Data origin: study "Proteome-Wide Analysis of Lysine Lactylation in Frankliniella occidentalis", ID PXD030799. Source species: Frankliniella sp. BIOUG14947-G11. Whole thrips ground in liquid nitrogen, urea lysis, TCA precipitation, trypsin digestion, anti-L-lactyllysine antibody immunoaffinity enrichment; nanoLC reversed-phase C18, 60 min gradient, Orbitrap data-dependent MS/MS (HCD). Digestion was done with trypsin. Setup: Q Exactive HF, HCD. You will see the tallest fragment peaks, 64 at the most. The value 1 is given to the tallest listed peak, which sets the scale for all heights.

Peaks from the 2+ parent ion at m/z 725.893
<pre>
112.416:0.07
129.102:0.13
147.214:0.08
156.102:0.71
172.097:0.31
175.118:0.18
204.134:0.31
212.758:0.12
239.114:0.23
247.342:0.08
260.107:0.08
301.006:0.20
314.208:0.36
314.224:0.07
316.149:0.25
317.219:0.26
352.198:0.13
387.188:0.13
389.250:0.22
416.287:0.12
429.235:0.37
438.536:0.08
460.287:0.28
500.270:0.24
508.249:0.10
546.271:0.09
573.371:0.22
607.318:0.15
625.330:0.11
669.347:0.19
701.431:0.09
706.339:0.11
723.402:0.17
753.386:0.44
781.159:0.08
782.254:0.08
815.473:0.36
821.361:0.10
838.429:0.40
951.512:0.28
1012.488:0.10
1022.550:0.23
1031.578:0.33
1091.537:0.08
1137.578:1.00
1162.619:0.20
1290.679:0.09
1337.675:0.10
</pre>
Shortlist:
#1 IK[Lactyl]DAIDSGYVIGK | fairly high
Molecular formula: C65H107N15O22; Calculated mass: 1449.7715 Da; Matched intensity: 44%; Backbone bonds with an ion: 9 of 12; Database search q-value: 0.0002; Observed mass: 1449.771 Da
Labelled peaks: 1137.58 [y(11)]; 838.43 [y(8)]; 429.24 [b(3)]; 314.21 [b(2)]; 204.13 [y(2)]; 951.51 [y(9)]; 317.22 [y(3)]; 316.15 [IDS internal]; 500.27 [b(4)]; 1022.55 [y(10)]; 669.35 [y(12)++]; 723.40 [y(7)]; 387.19 [K[Lactyl]DA internal]; 129.10 [y(1)-H2O]; 416.29 [y(4)]